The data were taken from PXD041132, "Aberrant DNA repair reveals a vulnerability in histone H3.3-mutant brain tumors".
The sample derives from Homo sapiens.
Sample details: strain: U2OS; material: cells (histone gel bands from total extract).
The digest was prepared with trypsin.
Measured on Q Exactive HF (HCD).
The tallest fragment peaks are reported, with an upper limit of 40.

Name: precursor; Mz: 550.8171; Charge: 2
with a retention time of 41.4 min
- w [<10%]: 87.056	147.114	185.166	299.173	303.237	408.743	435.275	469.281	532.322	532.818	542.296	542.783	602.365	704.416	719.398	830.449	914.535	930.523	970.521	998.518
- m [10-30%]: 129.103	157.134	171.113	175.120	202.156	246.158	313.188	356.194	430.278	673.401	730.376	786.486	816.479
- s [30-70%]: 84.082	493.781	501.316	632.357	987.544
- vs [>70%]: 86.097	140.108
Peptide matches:
#1 IGNK[+56.0262]MAK[+56.0262]AR | high, 90%
PTMs: propionylation on K4 and propionylation on K7
Formula: C47H85N15O13S
Calculated monoisotopic mass: 1099.6172 Da
Share of listed intensity explained: 49%
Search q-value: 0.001
From protein: Septin-11 (SEPTIN11, Q9NVA2)
Location: 245-253
Measured neutral mass: 1099.620 Da
Peak annotations:
y1	175.120
y2	246.158
y3	430.278
y4	501.316
y5	632.357
y6	816.479
y6^2	408.743
y7	930.523
y8	987.544
b2	171.113
b4	469.281
y8-NH3	970.521
internal NK[+56.0262]	299.173
internal GNK[+56.0262]	356.194
immonium L/I	86.097
immonium N	87.056